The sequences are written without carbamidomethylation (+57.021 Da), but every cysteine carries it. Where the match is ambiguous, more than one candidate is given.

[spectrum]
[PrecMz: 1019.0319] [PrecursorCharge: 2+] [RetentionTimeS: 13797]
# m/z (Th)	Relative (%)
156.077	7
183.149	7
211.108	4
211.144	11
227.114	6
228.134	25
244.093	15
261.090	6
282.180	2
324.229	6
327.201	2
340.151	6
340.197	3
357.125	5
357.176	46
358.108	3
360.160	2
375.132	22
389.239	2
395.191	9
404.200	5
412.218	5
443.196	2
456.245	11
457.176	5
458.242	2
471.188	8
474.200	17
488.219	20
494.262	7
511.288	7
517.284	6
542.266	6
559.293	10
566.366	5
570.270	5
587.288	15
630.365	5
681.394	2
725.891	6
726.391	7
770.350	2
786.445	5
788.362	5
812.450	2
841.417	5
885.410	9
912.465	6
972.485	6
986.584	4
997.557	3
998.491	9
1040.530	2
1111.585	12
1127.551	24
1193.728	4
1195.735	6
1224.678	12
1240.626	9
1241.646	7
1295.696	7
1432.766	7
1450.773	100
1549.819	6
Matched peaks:
- y1 +H, 156.077
- y2 +A, 227.114
- y3 +L, 340.197
- y5 +LL, 566.366
- y6 +D, 681.394
- y7 +C, 841.417
- y8 +A, 912.465
- y9 +Q, 1040.530
- y10 +S, 1127.551
- y11 +I, 1240.626
- y13 +PL, 1450.773
- y13^2, 725.891
- y14 +V, 1549.819
- b2 +LN, 228.134
- b3 +E, 357.176
- b4 +M, 488.219
- b5 +V, 587.288
- y13-H2O, 1432.766
- b2-NH3, 211.108
- b3-NH3, 340.151
- b4-NH3, 471.188
- a5, 559.293
- int(PL-CO), 183.149
- int(PL), 211.144
- int(NE), 244.093
- int(EM), 261.090
- int(PLI), 324.229
- int(NEM-H2O), 357.125
- int(EMV), 360.160
- int(NEM), 375.132
- int(NEMV), 474.200
- y13^2 M+1, 726.391
Putative peptide: LNEMVPLISQACDLLLAH
Conf.: confident
Modified residues: only the fixed ones | Mass error: +2.8 ppm | Matched intensity: 70% | Protein's organism: Homo sapiens | Observed mass: 2036.049 Da | Residues the ladder does not order: L1-N2, P6-L7

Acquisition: The sample originates from Homo sapiens. Conditions of this sample: material: peripheral blood mononuclear cell nuclear extract; treatment: none (nuclear proteome); extract: nuclear extract, FASP digest; method: label-free, SAX fractionation; fraction: SAX pH 3. Fragmentation was done with HCD.